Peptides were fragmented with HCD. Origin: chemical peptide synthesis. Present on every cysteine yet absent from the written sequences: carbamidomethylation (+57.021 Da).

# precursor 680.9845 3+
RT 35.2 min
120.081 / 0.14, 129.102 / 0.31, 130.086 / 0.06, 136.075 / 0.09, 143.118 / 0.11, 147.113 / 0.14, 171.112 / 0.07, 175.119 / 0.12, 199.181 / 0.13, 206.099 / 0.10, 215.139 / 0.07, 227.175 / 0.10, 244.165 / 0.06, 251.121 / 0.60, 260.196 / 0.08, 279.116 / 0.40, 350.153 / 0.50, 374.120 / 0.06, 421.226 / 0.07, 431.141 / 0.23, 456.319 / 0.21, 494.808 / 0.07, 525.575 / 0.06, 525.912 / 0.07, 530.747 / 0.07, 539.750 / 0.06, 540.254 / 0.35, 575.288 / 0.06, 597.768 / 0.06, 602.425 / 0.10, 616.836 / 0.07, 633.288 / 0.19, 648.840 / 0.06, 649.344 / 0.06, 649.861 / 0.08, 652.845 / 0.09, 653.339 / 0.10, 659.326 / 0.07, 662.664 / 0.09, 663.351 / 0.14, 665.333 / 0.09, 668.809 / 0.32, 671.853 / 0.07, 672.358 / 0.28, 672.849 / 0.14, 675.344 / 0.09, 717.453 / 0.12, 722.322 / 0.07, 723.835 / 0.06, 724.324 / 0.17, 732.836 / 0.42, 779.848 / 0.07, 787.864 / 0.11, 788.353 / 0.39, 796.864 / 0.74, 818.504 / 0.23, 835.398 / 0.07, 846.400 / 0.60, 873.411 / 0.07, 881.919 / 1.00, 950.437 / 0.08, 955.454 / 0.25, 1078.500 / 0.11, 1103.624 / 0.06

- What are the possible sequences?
  MFAVQQAADFESQCPRR (prob. 0.99)

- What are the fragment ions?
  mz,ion
881.919,y15++
796.864,y13++
251.121,a2
846.400,y14++
350.153,b3
732.836,y12++
279.116,b2
788.353,y13-NH3++
540.254,y8++
668.809,y11++
955.454,y16++
633.288,y10++
724.324,y12-NH3++
120.081,immonium F
175.119,y1
787.864,y13-H2O++
143.118,int(AV-CO)
873.411,y15-NH3++
171.112,int(AV)
723.835,y12-H2O++
597.768,y9++

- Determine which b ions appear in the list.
  b2 and b3.